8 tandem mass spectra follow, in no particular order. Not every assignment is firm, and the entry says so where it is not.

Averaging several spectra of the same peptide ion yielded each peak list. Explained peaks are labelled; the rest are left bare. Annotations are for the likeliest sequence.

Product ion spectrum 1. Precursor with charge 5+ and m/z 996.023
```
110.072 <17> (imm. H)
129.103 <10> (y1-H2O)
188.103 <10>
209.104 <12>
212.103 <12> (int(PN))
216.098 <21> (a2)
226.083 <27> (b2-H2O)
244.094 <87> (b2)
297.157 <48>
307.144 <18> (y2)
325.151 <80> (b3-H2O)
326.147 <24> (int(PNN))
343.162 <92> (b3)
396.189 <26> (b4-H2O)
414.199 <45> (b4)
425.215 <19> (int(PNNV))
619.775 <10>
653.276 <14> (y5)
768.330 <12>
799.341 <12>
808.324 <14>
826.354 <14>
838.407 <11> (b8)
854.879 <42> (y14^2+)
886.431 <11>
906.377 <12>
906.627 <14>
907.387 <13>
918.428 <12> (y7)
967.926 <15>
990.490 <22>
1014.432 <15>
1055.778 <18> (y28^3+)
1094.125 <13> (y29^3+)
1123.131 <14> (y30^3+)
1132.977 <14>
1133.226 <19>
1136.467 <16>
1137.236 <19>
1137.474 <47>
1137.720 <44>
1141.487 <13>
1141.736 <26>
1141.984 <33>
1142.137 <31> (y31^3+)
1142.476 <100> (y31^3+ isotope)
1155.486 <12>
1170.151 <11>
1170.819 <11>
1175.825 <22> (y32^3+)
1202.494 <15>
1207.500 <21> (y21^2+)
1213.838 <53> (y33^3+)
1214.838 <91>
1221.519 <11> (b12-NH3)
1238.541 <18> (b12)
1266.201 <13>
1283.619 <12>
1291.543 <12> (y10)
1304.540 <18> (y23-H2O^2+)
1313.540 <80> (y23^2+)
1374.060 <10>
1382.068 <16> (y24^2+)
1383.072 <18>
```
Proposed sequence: ENVAPNNVDNNGVNTGSDGTMLHPDGSSMNNDGMTKDEEHKNTMC(cam)K, highly likely, 90%
Mods: carbamidomethylation on C45; Intensity explained: 60%; Bond coverage: 19 of 45; Order taken from the database: E1-N2, P5-V8, D9-G12, G19-L22, P24-D25, G26-D32, G33-K36, D37-E39, H40-K41, N42-M44, C45-K46

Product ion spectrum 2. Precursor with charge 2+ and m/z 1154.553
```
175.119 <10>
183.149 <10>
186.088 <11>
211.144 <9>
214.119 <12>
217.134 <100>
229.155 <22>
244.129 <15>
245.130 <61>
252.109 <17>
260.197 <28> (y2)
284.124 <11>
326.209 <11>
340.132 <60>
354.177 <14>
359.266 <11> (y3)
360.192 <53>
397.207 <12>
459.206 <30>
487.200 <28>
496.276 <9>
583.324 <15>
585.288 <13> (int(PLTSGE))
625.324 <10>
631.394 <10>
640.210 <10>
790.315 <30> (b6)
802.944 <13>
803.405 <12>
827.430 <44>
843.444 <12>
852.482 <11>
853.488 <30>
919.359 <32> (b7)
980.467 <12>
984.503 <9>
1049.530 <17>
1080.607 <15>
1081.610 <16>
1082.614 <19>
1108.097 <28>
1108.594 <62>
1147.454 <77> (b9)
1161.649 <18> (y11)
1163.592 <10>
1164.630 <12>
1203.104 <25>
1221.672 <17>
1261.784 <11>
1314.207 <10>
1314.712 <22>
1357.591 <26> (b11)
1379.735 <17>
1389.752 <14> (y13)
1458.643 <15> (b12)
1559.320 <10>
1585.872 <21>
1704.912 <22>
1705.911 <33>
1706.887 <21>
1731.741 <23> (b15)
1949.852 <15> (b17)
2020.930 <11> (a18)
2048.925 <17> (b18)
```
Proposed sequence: E(pyro)MFREDEPMPLTSGEFAVLK, highly likely, 90%
Mods: cyclisation to pyroglutamate on E1; Intensity explained: 24%; Bond coverage: 8 of 19; Species: Escherichia coli; Order taken from the database: E1-D6, P8-M9, P10-L11, S13-E15, F16-A17, L19-K20

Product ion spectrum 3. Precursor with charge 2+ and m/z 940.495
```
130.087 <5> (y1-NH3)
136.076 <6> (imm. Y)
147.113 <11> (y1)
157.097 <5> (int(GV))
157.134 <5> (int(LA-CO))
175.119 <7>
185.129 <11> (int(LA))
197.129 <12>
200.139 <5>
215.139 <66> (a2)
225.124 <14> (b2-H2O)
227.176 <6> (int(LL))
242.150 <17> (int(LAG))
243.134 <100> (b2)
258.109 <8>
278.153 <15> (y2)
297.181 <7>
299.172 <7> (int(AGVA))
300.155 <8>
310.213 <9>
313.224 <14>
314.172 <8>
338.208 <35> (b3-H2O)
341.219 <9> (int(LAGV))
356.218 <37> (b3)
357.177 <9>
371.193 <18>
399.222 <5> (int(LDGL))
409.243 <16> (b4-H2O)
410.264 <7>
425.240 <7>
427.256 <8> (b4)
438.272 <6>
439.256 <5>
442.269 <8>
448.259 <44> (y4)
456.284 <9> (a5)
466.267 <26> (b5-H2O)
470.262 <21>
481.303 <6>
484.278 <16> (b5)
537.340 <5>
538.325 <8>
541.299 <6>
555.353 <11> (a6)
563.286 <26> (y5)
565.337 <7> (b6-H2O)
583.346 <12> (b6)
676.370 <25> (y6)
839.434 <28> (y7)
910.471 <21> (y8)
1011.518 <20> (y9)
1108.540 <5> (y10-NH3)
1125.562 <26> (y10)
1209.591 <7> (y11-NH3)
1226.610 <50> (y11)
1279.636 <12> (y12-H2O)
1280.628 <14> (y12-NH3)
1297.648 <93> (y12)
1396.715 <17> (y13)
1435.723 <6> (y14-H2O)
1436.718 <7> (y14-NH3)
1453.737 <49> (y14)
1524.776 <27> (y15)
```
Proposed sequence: ELLAGVATNTAYLDGLMK, almost certain, 99%
Mods: none; Intensity explained: 84%; Bond coverage: 15 of 17; Species: Escherichia coli; Order taken from the database: E1-L2, G15-L16

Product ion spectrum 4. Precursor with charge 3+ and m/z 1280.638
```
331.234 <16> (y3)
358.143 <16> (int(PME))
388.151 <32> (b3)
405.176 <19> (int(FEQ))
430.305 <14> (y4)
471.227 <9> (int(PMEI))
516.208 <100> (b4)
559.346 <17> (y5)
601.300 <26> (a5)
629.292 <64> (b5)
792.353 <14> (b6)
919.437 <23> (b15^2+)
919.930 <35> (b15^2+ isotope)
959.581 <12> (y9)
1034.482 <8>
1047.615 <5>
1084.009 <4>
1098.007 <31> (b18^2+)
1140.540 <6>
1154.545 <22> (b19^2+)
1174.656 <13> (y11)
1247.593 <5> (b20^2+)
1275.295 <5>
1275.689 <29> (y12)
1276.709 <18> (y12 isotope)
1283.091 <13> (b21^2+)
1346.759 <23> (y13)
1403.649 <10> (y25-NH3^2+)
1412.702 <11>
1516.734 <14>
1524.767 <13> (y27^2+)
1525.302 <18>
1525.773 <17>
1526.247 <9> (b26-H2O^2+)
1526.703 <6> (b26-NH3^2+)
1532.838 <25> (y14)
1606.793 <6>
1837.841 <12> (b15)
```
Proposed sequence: E(pyro)FEQIYPKPGWVEHDPMEIWATQSSTLVEVLAK, highly likely, 90%
Mods: cyclisation to pyroglutamate on E1; Intensity explained: 87%; Bond coverage: 14 of 32; Species: Escherichia coli; Order taken from the database: E1-E3, P7-D15, P16-E18, Q23-S24, S25-V28, L31-K33

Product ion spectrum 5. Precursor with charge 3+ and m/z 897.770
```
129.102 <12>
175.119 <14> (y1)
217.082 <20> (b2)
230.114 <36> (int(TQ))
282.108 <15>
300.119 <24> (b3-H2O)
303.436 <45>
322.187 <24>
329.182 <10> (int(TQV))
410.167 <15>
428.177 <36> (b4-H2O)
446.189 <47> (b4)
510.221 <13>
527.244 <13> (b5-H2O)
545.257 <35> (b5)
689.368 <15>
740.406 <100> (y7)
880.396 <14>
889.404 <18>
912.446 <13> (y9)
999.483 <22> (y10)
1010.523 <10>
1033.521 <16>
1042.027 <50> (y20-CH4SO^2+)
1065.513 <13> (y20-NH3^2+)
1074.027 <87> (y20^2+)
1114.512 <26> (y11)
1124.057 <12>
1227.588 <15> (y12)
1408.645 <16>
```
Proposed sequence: DTTQVPSTM(ox)KVM(ox)ILDSGDPNGPLSR, highly likely, 90%
Mods: oxidation on M9 and oxidation on M12; Intensity explained: 71%; Bond coverage: 9 of 24; Species: Escherichia coli; Order taken from the database: D1-T2, T3-Q4, P6-I13, G17-D18, P19-S24

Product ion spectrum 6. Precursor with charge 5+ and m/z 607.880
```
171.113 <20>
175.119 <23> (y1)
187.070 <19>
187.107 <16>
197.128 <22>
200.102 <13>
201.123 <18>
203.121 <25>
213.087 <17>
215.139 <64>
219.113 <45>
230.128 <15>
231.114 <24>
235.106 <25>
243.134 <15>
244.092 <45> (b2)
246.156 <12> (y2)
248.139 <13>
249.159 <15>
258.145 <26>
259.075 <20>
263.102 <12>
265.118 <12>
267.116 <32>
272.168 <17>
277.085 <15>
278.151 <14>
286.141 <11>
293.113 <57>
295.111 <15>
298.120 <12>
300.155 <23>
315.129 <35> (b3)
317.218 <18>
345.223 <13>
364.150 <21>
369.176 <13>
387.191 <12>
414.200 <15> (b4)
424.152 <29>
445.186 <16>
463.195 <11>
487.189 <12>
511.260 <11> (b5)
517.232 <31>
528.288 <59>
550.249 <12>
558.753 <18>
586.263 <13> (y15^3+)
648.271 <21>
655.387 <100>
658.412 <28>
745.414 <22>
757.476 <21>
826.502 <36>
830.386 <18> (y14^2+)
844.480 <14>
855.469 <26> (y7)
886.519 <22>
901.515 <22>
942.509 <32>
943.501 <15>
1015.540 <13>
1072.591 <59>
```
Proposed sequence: DQAVPPTIN(deam)LDNPDEGC(cam)DLDFVPHEAR, about even, 50%; else DQAVPPTINLDN(deam)PDEGC(cam)DLDFVPHEAR, less likely, 35%
Species: Escherichia coli

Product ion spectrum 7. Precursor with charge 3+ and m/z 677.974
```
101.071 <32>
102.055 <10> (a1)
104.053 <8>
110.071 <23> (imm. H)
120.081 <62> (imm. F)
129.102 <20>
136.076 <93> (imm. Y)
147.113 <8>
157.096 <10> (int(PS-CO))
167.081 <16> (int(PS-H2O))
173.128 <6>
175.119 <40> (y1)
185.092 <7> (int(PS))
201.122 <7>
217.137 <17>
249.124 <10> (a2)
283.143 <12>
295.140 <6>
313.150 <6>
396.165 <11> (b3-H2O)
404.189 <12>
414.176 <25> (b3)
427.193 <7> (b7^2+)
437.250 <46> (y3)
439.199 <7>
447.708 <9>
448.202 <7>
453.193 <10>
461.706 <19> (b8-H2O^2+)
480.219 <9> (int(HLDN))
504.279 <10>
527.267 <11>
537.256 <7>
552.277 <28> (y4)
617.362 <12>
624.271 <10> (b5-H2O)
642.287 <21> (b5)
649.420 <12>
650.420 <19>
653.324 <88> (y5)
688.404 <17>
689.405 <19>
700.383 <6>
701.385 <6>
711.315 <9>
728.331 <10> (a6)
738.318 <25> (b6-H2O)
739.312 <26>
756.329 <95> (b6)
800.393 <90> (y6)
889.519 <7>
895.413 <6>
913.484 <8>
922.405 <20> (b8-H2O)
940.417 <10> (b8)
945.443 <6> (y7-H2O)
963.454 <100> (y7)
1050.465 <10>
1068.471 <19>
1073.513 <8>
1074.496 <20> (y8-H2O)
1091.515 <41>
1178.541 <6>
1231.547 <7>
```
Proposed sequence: EFHLDNPSQ(deam)YFTDYVR, more likely than not, 65%; else EFHLDN(deam)PSQYFTDYVR, less likely, 35%
Species: Escherichia coli

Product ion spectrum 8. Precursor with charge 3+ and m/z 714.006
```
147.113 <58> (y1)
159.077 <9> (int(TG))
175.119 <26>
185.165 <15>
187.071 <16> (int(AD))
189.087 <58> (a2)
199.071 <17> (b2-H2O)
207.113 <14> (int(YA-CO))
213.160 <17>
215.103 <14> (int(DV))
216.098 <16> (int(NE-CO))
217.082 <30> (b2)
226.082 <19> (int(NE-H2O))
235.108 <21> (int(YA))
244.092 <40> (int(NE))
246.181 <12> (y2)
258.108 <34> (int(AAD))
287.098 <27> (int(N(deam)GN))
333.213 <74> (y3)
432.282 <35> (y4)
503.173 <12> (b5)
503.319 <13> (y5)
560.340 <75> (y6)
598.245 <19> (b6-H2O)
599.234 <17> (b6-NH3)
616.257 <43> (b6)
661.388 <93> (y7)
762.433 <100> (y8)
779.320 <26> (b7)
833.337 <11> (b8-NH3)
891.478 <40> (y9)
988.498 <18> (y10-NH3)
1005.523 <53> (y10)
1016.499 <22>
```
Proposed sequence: DTN(deam)GNLYAADVNETTGAVSVK, highly likely, 85%; else DTNGN(deam)LYAADVNETTGAVSVK, less likely, 10%
Mods: deamidation on N3; Intensity explained: 93%; Bond coverage: 14 of 20; Species: Escherichia coli; Order taken from the database: D1-T2, N3-N5, A8-V11

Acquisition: The sample analysed here came from Escherichia coli. Fragmentation was carried out by HCD.